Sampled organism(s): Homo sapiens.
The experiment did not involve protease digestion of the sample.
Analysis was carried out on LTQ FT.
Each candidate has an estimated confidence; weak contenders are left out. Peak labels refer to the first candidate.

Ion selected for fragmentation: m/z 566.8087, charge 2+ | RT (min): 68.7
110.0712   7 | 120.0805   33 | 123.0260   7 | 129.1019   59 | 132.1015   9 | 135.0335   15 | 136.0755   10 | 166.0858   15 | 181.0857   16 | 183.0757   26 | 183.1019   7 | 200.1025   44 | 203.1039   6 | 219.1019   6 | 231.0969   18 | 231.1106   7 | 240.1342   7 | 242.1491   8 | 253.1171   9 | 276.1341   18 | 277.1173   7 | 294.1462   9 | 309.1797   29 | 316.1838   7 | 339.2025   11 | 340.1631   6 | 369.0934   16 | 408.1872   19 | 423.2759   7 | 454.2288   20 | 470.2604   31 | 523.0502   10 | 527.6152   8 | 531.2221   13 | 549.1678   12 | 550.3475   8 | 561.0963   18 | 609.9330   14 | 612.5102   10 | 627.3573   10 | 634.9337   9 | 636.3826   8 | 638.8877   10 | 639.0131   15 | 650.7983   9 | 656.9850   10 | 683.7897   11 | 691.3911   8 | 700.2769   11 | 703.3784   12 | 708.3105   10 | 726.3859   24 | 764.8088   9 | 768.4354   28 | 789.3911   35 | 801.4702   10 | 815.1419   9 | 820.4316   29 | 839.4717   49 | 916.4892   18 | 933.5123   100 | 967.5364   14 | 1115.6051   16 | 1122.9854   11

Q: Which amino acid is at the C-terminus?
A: Phenylalanine, symbol F.

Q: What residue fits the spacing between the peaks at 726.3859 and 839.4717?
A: The difference is 113.0858, which corresponds to leucine or isoleucine (L/I), residue mass 113.0841.

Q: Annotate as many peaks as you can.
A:
ion	m/z
imm(F)	120.0805
y(1)	166.0858
b(2)-NH3	183.0757
b(2)	200.1025
y(2)-H2O	276.1341
y(2)-NH3	277.1173
y(2)	294.1462
y(5)	691.3911
b(6)	726.3859
y(6)	820.4316
b(7)	839.4717
y(7)-NH3	916.4892
y(7)	933.5123
b(8)	967.5364

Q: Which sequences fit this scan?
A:
1. AQLERQLQF [99%]

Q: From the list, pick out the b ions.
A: b2, b6, b7 and b8.

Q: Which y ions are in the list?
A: y1, y2, y5, y6 and y7.